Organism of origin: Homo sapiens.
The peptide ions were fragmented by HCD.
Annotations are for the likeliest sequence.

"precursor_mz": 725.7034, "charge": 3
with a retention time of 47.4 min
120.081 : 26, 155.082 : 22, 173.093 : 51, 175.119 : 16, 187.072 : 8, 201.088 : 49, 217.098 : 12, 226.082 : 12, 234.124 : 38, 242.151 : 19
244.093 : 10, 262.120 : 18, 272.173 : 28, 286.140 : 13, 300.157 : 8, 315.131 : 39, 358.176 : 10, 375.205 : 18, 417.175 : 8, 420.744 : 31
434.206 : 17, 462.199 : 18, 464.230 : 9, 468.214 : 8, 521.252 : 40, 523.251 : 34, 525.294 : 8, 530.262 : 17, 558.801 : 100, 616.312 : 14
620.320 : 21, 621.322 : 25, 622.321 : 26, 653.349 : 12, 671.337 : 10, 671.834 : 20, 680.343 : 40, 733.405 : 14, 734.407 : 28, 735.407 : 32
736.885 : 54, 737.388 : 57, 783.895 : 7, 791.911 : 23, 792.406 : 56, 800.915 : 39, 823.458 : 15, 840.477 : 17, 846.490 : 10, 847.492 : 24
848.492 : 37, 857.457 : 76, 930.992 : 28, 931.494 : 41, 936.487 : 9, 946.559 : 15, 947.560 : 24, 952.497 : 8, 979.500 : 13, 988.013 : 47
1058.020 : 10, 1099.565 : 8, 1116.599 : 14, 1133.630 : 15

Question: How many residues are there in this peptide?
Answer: It contains 18 residues.

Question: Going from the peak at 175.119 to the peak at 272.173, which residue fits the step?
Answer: The step is 97.054; proline (P) has residue mass 97.053 and matches it.

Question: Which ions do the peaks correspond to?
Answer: y1 at 175.119 | y2 at 272.173 | y7 at 840.477 | y7(2+) at 420.744 | y9 at 1116.599 | y9(2+) at 558.801 | y10(2+) at 616.312 | y11(2+) at 680.343 | y12(2+) at 736.885 | y13(2+) at 800.915 | y14(2+) at 857.457 | y15(2+) at 930.992 | y16(2+) at 988.013 | b2 at 201.088 | b3 at 315.131 | b4 at 462.199 | y4-NH3 at 525.294 | y5-NH3 at 653.349 | y7-NH3 at 823.458 | y8-NH3 at 952.497 | y9-NH3 at 1099.565 | y11-H2O(2+) at 671.337 | y11-NH3(2+) at 671.834 | y13-H2O(2+) at 791.911 | y13-NH3(2+) at 792.406 | y16-NH3(2+) at 979.500 | a2 at 173.093 | a4 at 434.206 | internal EG at 187.072 | internal EN-H2O at 226.082 | internal NF-CO at 234.124 | internal LQ at 242.151 | internal EN at 244.093 | internal NF at 262.120 | internal EGL at 300.157 | internal NFL at 375.205 | Imm-F at 120.081 | y12(2+) 13C at 737.388 | y15(2+) 13C at 931.494

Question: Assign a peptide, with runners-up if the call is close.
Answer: AENFLQIQDFEGLQNRPR - 99%

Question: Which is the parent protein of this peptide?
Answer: NUAK family SNF1-like kinase 1 (NUAK1, O60285), residues 604 to 621.

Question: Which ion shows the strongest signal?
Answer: m/z 558.801, ion y9(2+), the last 9 residues (FEGLQNRPR), charge 2+.

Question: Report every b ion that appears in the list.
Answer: b2, b3 and b4.